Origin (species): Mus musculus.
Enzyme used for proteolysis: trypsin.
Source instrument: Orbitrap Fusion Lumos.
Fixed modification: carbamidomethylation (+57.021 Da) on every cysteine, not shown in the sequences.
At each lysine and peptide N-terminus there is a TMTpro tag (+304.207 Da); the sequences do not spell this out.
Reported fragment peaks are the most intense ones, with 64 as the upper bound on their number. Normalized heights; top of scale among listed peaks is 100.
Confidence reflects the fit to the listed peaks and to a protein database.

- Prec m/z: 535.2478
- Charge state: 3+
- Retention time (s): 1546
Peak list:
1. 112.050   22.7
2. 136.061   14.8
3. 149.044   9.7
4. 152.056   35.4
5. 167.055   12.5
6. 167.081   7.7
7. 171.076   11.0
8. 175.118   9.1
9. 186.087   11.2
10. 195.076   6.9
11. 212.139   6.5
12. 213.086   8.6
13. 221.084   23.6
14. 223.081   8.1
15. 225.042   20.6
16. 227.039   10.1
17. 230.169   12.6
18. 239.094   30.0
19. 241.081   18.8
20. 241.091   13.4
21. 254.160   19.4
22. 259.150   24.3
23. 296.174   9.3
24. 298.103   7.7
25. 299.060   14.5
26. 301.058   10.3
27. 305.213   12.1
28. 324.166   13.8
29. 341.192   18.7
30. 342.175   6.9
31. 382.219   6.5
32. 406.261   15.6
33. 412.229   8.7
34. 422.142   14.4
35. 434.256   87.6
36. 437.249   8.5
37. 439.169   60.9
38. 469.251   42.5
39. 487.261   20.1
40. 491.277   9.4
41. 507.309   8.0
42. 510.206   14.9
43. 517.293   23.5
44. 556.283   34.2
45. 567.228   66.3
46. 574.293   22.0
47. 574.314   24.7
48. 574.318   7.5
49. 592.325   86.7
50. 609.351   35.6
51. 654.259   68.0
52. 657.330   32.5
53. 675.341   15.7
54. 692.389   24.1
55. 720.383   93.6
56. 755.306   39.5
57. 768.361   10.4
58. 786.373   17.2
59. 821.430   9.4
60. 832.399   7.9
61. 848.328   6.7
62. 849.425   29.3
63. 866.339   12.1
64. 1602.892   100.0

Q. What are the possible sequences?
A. ETGQETSGAPRS[Phospho] [confident]

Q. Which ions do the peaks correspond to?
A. internal-GQ at 186.087, internal-PR at 254.160, tag ion at 305.213, y3-H3PO4 at 341.192, internal-GAPR at 382.219, a1 at 406.261, y4-H3PO4 at 412.229, y3-NH3 at 422.142, b1 at 434.256, y3 at 439.169, y5-H3PO4 at 469.251, a2 at 507.309, y4 at 510.206, b2-H2O at 517.293, y6-H3PO4 at 556.283, y5 at 567.228, b3-H2O at 574.314, b3 at 592.325, y6 at 654.259, y7-H3PO4 at 657.330, a4 at 692.389, b4 at 720.383, y7 at 755.306, y8-H3PO4 at 786.373, a5 at 821.430, b5-NH3 at 832.399, b5 at 849.425, y8-H2O at 866.339

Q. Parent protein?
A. Isoform 2 of Cyclin-T2 (Ccnt2, Q7TQK0-2), residues 646 to 657.

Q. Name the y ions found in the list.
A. y3, y4, y5, y6 and y7.

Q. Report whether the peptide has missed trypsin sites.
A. Missed cleavage count: 1; located after R11.